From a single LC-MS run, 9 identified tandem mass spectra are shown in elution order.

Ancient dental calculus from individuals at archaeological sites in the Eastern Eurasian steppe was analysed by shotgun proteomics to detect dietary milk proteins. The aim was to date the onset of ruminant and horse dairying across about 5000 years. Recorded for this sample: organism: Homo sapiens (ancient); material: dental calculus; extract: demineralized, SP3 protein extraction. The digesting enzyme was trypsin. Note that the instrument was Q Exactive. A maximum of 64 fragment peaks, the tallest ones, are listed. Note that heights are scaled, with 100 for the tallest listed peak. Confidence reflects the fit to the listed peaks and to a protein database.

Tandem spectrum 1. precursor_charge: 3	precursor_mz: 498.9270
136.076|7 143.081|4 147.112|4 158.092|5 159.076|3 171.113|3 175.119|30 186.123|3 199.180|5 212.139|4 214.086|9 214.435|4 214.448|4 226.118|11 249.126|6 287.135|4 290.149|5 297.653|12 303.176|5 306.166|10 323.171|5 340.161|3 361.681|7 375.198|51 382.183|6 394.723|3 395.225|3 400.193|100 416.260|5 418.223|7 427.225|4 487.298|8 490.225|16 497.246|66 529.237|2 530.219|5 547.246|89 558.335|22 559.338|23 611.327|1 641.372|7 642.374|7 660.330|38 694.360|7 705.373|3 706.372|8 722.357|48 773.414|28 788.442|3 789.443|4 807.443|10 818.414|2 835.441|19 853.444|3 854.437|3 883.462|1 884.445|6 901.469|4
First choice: RAGDPPQLIGDAER (99%)
Fragment ions:
- 158.092: y1-NH3
- 171.113: internal IG
- 175.119: y1
- 226.118: internal PQ
- 249.126: b5++
- 287.135: y2-NH3
- 297.653: b6++
- 323.171: internal PPQ
- 361.681: b7++
- 375.198: y3
- 382.183: b4-H2O
- 400.193: b4
- 418.223: b8++
- 490.225: y4
- 497.246: b5
- 529.237: y5-H2O
- 530.219: y5-NH3
- 547.246: y5
- 660.330: y6
- 694.360: a7
- 722.357: b7
- 773.414: y7
- 807.443: a8
- 818.414: b8-NH3
- 835.441: b8
- 883.462: y8-H2O
- 884.445: y8-NH3
- 901.469: y8

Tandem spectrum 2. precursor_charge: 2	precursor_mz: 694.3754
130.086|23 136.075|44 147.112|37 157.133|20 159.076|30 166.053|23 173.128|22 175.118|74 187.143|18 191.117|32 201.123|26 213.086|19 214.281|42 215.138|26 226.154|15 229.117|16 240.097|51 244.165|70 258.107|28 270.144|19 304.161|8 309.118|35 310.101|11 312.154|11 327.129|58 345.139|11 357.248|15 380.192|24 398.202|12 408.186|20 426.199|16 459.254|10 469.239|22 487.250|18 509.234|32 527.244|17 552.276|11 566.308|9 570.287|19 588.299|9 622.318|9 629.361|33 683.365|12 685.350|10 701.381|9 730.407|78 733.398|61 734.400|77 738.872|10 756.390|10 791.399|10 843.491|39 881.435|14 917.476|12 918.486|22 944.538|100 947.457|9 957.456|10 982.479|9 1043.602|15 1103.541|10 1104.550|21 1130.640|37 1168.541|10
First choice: EQSVTITGGSALPK (99%)
Fragment ions:
- 130.086: y1-NH3
- 147.112: y1
- 226.154: y2-H2O
- 240.097: b2-H2O
- 244.165: y2
- 258.107: b2
- 327.129: b3-H2O
- 345.139: b3
- 357.248: y3
- 426.199: b4-H2O
- 527.244: b5-H2O
- 629.361: y7
- 730.407: y8
- 843.491: y9
- 944.538: y10
- 1043.602: y11
- 1130.640: y12

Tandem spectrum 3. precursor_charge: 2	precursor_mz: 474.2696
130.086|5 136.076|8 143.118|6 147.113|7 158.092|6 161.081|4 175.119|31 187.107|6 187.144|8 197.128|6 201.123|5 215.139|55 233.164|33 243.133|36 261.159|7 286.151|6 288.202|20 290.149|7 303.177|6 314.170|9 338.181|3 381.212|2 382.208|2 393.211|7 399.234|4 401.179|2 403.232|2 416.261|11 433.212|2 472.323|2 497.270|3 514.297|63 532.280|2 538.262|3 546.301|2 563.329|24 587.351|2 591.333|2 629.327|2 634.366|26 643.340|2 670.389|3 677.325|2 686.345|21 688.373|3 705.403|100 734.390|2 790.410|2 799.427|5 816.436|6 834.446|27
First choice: LEAAFLQR (99%)
Fragment ions:
- 158.092: y1-NH3
- 175.119: y1
- 215.139: a2
- 233.164: internal FL-CO
- 243.133: b2
- 261.159: internal FL
- 286.151: y2-NH3
- 290.149: internal AAF
- 303.177: y2
- 314.170: b3
- 399.234: y3-NH3
- 403.232: internal AAFL
- 416.261: y3
- 532.280: b5
- 546.301: y4-NH3
- 563.329: y4
- 634.366: y5
- 688.373: y6-NH3
- 705.403: y6
- 816.436: y7-H2O
- 834.446: y7

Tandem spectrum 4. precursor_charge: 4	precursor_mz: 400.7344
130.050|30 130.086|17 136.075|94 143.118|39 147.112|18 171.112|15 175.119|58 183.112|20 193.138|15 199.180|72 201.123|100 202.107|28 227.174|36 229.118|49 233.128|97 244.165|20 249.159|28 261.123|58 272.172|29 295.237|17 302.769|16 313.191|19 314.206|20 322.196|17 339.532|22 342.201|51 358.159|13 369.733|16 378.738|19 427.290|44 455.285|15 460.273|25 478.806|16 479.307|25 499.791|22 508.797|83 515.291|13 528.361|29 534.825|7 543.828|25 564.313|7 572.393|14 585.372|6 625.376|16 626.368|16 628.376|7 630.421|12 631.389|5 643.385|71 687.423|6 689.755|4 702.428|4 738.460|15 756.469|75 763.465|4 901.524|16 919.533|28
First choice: ILDLEPYLDRKPK (99%)
Fragment ions:
- 130.086: y1-NH3
- 136.075: Y immonium
- 147.112: y1
- 199.180: a2
- 201.123: internal LD-CO
- 227.174: b2
- 229.118: internal LD
- 233.128: internal PY-CO
- 244.165: y2
- 261.123: internal PY
- 313.191: y5-H2O++
- 314.206: a3
- 322.196: y5++
- 339.532: y8+++
- 342.201: b3
- 358.159: internal DLE
- 369.733: y6-H2O++
- 378.738: y6++
- 427.290: a4
- 455.285: b4
- 460.273: y7++
- 499.791: y8-H2O++
- 508.797: y8++
- 528.361: y4
- 564.313: y9-H2O++
- 625.376: y5-H2O
- 643.385: y5
- 738.460: y6-H2O
- 756.469: y6
- 901.524: y7-H2O
- 919.533: y7

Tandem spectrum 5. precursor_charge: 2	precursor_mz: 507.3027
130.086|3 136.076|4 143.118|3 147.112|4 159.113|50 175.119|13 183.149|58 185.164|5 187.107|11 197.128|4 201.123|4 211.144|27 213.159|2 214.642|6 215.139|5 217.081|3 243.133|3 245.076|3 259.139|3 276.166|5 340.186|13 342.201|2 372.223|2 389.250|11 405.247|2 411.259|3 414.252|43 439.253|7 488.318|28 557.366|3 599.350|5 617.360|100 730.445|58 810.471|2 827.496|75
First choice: SVPLEVITR (99%)
Fragment ions:
- 159.113: a2
- 175.119: y1
- 183.149: internal PL-CO
- 185.164: internal VI-CO
- 187.107: b2
- 197.128: internal VP
- 211.144: internal PL
- 213.159: internal VI
- 215.139: internal IT
- 243.133: internal LE
- 259.139: y2-NH3
- 276.166: y2
- 340.186: internal PLE
- 342.201: internal LEV
- 372.223: y3-NH3
- 389.250: y3
- 405.247: y7-H2O++
- 414.252: y7++
- 439.253: internal VPLE
- 488.318: y4
- 599.350: y5-H2O
- 617.360: y5
- 730.445: y6
- 810.471: y7-NH3
- 827.496: y7

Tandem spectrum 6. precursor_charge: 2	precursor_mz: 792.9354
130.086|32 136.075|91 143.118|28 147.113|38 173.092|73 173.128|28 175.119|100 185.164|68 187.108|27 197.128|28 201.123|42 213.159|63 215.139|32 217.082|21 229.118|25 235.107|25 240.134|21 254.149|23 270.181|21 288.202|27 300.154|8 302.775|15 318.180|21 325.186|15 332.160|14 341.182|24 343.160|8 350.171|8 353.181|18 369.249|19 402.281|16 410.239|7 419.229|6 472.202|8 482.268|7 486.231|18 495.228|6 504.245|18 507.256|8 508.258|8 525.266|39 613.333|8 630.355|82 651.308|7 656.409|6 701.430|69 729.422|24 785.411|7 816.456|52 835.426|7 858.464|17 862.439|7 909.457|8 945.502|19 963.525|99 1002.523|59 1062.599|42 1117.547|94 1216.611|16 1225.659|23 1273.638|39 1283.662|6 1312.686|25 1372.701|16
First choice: IVVGVDGSEVPSSALR (99%)
Fragment ions:
- 175.119: y1
- 185.164: a2
- 213.159: b2
- 288.202: y2
- 343.160: internal PSSA
- 369.249: b4
- 613.333: y6-NH3
- 630.355: y6
- 729.422: y7
- 858.464: y8
- 945.502: y9
- 1002.523: y10
- 1117.547: y11
- 1216.611: y12
- 1273.638: y13
- 1372.701: y14

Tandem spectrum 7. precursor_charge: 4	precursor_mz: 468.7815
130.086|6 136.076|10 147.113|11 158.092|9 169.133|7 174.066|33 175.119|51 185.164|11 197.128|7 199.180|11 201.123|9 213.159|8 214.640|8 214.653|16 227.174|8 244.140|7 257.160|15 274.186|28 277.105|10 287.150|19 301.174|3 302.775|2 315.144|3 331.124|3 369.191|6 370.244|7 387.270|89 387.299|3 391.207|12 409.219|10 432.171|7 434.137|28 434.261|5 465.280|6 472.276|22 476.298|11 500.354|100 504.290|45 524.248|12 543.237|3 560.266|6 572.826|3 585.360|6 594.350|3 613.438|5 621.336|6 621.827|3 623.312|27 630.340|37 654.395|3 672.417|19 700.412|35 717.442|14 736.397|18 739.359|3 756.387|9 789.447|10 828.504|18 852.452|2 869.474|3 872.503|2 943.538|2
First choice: SRFLPVKTTNDLLLVR (99%)
Fragment ions:
- 158.092: y1-NH3
- 169.133: internal PV-CO
- 175.119: y1
- 185.164: internal LV-CO
- 197.128: internal PV
- 199.180: internal LL-CO
- 213.159: internal LV
- 227.174: internal LL
- 244.140: b2
- 257.160: y2-NH3
- 274.186: y2
- 301.174: b5++
- 331.124: internal TND
- 370.244: y3-NH3
- 387.270: y3
- 391.207: b3
- 432.171: internal TTND
- 465.280: b8++
- 472.276: y8++
- 476.298: a4
- 500.354: y4
- 504.290: b4
- 572.826: b10++
- 613.438: y5
- 621.336: b11-H2O++
- 621.827: b11-NH3++
- 630.340: b11++
- 672.417: a6
- 700.412: b6
- 828.504: b7

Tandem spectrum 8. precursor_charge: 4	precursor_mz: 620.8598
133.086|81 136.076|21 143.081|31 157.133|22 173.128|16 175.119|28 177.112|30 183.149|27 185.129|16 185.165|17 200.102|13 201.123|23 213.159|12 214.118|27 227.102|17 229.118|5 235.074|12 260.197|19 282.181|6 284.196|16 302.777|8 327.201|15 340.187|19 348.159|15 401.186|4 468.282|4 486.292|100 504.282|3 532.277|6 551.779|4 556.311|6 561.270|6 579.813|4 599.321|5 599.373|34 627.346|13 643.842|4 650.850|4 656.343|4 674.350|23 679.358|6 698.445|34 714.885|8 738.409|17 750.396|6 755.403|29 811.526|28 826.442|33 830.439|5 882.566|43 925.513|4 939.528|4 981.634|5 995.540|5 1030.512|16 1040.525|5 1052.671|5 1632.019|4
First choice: AAALSM[Oxidation]IPTKTGAAQAVALVIPELK (99%)
Fragment ions:
- 143.081: b2
- 157.133: internal AL-CO
- 173.128: internal LS-CO
- 185.129: internal AL
- 185.165: internal LV-CO
- 200.102: internal AQ
- 201.123: internal LS
- 213.159: internal LV
- 214.118: b3
- 227.102: internal PE
- 235.074: internal SM[Oxidation]
- 260.197: y2
- 284.196: internal VAL
- 327.201: b4
- 340.187: internal IPE
- 348.159: internal LSM[Oxidation]
- 468.282: y4-H2O
- 486.292: y4
- 556.311: internal PTKTGA
- 561.270: b6
- 579.813: b12++
- 599.373: y5
- 650.850: b14++
- 656.343: b7-H2O
- 674.350: b7
- 698.445: y6
- 714.885: b15++
- 750.396: b16++
- 811.526: y7
- 826.442: b18-H2O++
- 882.566: y8
- 981.634: y9
- 1052.671: y10

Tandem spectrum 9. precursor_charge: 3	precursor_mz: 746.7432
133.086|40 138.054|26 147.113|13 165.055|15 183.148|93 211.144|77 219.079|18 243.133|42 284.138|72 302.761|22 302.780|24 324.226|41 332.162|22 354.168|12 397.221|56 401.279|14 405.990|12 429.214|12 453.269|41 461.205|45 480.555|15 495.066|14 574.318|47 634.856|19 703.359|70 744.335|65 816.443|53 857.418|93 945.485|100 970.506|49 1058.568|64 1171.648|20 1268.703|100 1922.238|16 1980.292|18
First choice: AM[Oxidation]LEPWIIPLLEIEAEQVK (99%)
Fragment ions:
- 147.113: y1
- 183.148: internal IP-CO
- 211.144: internal IP
- 219.079: b2
- 243.133: internal LE
- 284.138: internal PW
- 324.226: internal IIP
- 332.162: b3
- 397.221: internal PWI
- 453.269: internal PLLE
- 461.205: b4
- 574.318: y5
- 634.856: y11++
- 703.359: y6
- 744.335: b6
- 816.443: y7
- 857.418: b7
- 945.485: y8
- 970.506: b8
- 1058.568: y9
- 1171.648: y10
- 1268.703: y11